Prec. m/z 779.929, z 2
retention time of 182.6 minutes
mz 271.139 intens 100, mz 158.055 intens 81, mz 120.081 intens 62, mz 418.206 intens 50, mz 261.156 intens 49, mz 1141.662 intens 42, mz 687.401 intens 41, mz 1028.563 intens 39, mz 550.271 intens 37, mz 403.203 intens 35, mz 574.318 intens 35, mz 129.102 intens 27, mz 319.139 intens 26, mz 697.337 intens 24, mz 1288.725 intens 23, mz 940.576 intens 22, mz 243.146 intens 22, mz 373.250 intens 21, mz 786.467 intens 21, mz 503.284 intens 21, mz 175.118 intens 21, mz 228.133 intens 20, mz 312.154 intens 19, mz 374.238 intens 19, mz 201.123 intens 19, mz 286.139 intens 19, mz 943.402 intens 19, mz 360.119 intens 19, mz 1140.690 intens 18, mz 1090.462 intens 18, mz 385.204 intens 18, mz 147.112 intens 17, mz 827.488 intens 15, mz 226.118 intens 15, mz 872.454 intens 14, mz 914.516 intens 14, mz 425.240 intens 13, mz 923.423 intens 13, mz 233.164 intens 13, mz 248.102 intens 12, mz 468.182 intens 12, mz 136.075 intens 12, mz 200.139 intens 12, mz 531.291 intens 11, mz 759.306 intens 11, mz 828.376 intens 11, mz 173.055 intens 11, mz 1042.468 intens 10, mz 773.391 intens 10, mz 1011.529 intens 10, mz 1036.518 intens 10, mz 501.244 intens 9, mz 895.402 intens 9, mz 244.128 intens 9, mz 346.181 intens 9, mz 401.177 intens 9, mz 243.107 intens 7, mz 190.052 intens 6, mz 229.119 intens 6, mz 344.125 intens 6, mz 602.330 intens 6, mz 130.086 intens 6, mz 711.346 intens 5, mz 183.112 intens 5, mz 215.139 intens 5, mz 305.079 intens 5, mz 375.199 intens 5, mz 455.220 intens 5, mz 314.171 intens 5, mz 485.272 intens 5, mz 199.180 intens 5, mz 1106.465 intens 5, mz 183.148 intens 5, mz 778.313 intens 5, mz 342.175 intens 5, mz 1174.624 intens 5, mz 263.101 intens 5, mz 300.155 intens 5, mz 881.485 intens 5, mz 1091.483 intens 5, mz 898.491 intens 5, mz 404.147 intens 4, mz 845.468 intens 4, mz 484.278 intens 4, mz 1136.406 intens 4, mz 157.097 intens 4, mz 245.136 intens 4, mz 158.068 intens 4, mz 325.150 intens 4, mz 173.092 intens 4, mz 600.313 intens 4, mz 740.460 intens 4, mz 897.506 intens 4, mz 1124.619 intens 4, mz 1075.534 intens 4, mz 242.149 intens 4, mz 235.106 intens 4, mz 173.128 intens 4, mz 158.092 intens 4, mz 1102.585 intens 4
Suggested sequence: (carb)-NIFLNQVLAEINK
Probability correct: 99%
Modifications: carbamylation on the N-terminus
Formula: C70H115N19O21
Calculated mass: 1557.8515 Da
Bonds covered: 12 of 12
Source protein: Exocyst complex component 4 (EXOC4, Q96A65)
Residues: 534-546
Protein's organism: Homo sapiens
Order not shown by the fragments: none
What each peak is: 120.081 imm. F, 129.102 y1-H2O, 130.086 y1-NH3, 147.112 y1, 158.055 b1, 200.139 int. LN-CO, 228.133 int. LN, 243.107 int. NQ, 243.146 a2, 244.128 y2-NH3, 261.156 y2, 271.139 b2, 314.171 int. LAE, 342.175 int. NQV, 374.238 y3, 375.199 int. FLN, 401.177 b3-NH3, 418.206 b3, 485.272 y4-H2O, 503.284 y4, 531.291 b4, 574.318 y5, 687.401 y6, 773.391 b6, 786.467 y7, 872.454 b7, 897.506 y8-NH3, 914.516 y8, 1028.563 y9, 1124.619 y10-NH3, 1141.662 y10, 1288.725 y11

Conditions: Organism: Homo sapiens. Sample details: run type: fraction series; strain: HEK293; material: cells; dose: 1 mg peptide; fraction: 01. For digestion, trypsin was used. How were the ions fragmented? By HCD.